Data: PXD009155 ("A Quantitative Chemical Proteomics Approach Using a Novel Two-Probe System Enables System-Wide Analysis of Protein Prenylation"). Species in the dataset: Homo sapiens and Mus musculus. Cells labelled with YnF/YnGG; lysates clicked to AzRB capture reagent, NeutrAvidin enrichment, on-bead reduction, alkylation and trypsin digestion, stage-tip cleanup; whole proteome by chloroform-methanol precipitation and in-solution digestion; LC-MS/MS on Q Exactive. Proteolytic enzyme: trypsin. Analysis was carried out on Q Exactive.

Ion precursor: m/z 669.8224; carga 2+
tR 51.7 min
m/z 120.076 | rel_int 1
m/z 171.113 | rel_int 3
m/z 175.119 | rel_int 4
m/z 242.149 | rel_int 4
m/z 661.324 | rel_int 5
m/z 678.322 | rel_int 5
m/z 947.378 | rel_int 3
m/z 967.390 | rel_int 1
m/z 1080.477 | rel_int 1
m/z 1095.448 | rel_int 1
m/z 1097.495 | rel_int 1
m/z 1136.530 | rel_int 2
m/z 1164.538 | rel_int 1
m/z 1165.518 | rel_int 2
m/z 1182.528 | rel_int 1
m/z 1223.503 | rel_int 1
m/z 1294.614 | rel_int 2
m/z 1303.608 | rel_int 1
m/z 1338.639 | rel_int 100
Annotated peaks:
175.119  y1 +R
661.324  y6
1097.495  y9 +IWD[+21.9819]
242.149  b2 +LQ
678.322  b5 +IWD[+21.9819]
1164.538  b10
967.390  y8-NH3
1080.477  y9-NH3
1136.530  a10
1338.639  prec
Peptide matches:
* LQIWDTAGQER + a sodium ion in place of a proton (+21.982 Da) (site open) 30%
* LQLWDTAGQER plus a sodium ion in place of a proton (+21.982 Da), site not determined 10%
These differ only by I and L, which have the same mass.